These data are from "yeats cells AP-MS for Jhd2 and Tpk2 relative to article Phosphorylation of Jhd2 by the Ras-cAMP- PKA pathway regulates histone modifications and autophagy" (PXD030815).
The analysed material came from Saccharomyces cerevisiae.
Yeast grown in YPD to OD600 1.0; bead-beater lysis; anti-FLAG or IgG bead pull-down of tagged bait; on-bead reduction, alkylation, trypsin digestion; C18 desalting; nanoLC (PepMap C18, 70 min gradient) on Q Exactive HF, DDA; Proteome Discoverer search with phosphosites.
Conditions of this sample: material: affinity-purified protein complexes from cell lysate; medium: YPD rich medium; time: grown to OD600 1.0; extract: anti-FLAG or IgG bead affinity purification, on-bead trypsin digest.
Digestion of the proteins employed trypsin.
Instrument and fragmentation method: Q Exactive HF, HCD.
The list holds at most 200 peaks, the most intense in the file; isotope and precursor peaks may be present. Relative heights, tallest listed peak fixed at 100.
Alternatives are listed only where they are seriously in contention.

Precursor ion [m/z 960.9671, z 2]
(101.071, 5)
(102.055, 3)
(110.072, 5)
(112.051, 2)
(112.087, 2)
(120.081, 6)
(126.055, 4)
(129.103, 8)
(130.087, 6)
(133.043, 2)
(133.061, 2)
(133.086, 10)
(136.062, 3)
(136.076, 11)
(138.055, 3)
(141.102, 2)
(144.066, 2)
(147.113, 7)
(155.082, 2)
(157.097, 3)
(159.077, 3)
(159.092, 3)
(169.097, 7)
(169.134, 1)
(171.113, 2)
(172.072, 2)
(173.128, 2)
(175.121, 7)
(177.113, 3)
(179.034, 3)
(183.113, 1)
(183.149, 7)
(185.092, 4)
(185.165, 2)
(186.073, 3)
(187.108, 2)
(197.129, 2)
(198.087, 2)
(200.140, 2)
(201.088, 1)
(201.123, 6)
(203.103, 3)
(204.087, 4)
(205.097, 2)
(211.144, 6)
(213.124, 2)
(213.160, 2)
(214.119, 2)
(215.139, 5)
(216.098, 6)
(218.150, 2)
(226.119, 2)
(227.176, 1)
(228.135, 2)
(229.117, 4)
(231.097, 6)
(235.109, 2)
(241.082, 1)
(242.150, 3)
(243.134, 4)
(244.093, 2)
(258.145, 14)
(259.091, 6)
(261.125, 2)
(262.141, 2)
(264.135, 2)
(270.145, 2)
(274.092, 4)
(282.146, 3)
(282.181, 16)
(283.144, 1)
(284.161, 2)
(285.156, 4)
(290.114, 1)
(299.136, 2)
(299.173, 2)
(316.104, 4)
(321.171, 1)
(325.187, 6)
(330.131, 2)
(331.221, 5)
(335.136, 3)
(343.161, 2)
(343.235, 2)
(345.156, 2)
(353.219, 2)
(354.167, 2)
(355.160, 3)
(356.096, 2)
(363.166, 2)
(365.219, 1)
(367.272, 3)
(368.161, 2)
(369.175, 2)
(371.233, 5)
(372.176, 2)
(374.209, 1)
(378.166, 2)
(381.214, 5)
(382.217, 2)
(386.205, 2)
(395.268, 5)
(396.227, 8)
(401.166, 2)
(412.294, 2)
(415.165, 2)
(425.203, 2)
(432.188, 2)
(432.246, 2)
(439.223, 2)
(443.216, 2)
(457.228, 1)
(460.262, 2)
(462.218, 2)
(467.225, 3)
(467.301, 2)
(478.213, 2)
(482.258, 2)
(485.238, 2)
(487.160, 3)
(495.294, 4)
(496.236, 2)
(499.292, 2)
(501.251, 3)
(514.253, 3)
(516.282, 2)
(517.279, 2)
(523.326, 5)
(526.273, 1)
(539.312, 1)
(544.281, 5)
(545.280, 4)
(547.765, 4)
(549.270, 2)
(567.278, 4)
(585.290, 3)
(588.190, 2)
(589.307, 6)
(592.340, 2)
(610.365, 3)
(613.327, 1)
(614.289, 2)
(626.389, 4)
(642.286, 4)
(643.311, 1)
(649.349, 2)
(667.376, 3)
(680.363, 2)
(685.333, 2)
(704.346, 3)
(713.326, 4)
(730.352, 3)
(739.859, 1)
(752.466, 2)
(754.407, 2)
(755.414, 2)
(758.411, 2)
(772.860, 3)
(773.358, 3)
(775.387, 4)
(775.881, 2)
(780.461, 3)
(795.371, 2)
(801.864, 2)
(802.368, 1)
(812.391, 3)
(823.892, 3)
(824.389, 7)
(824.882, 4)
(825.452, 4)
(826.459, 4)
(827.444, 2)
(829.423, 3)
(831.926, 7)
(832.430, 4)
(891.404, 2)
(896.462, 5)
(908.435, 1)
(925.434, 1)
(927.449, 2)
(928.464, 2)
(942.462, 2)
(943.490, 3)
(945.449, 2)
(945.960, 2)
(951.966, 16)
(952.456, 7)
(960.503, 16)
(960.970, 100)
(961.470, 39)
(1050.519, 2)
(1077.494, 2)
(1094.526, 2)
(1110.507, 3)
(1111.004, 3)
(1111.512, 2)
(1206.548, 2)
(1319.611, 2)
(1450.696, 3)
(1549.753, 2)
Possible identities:
  EEIAAALESVGFDEERR	very high
Mods: none | Elemental formula: C81H129N23O31 | Theoretical neutral mass: 1919.9225 Da | Precursor error: -1.5 ppm | Explained intensity: 35% | Bonds covered: 13 of 16 | Order not fixed by the main ion series: L7-E8, S9-V10, G11-F12
Annotated peaks:
102.055,a1
112.087,immonium R-NH3
120.081,immonium F
175.121,y1
214.119,int(AAA)
231.097,a2
241.082,b2-H2O
259.091,b2
331.221,y2
354.167,b3-H2O
372.176,b3
425.203,b4-H2O
443.216,b4
460.262,y3
496.236,b5-H2O
514.253,b5
547.765,y9^2
567.278,b6-H2O
585.290,b6
589.307,y4
680.363,b7-H2O
704.346,y5
739.859,y13^2
775.387,y14^2
831.926,y15^2
832.430,y15^2 isotope
891.404,y7-NH3
896.462,y16^2
908.435,y7
951.966,precursor-H2O^2
952.456,precursor-NH3^2
960.970,precursor^2
961.470,precursor^2 isotope
1077.494,y9-NH3
1094.526,y9
1206.548,y10-NH3
1319.611,y11-NH3
1549.753,y14